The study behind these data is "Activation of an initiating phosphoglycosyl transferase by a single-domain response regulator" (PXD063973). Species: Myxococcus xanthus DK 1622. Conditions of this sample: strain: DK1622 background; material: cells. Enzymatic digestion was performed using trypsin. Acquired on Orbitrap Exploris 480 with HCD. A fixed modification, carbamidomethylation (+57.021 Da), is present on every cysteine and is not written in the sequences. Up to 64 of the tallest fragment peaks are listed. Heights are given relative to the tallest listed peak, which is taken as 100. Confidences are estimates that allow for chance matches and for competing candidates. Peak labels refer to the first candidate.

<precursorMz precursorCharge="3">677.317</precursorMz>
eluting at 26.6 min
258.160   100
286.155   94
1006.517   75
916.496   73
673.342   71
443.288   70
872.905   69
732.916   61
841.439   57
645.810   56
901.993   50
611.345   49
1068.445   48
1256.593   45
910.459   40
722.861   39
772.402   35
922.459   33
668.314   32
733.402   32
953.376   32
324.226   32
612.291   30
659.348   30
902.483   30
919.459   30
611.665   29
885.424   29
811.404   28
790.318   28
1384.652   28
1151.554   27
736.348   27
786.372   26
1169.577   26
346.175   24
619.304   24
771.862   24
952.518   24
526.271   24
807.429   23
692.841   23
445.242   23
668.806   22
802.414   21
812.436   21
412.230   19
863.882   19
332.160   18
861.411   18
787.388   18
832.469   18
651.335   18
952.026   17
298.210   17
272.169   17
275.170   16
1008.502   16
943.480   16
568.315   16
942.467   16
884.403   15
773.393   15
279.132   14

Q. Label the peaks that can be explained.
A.
mz,ion
275.170,y3+
412.230,y4+
526.271,y5+
673.342,y6+
772.402,y7+
1006.517,y9+
1169.577,y10+
1256.593,y11+
1384.652,y13+
692.841,y13++
736.348,y14++
771.862,y15++
872.905,y17++
286.155,b2+
1151.554,y10-H2O+
863.882,y17-H2O++
258.160,a2+

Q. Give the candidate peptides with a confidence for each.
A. VWSDASGASYSFVFNHAGK
Probability: 99%

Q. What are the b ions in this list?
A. b2.

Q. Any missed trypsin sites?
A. None were missed.